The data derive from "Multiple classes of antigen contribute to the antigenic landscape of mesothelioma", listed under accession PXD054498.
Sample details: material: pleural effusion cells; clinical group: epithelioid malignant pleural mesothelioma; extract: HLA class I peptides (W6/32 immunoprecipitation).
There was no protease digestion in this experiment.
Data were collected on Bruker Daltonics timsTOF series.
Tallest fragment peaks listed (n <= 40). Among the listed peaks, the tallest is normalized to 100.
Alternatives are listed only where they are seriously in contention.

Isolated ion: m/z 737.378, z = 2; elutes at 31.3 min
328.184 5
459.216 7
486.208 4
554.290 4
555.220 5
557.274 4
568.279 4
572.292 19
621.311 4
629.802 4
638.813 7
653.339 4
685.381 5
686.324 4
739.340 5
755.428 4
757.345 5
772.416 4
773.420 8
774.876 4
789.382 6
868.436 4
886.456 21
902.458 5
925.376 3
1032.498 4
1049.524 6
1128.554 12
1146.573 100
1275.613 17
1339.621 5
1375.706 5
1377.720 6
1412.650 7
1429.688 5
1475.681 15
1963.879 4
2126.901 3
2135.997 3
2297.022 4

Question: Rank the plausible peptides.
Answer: VVEPYNSILTTHT
Estimated probability: 99%
Competing matches: none close

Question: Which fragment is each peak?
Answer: 459.216 = y4, 685.381 = y6, 772.416 = y7, 886.456 = y8, 1049.524 = y9, 1146.573 = y10, 1275.613 = y11, 328.184 = b3, 902.458 = b8, 554.290 = y5-18, 1032.498 = y9-17, 1128.554 = y10-18, 629.802 = y11-17(2+)

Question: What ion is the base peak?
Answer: Assignment for m/z 1146.573: y10, i.e. the last 10 residues (PYNSILTTHT), charge 1+.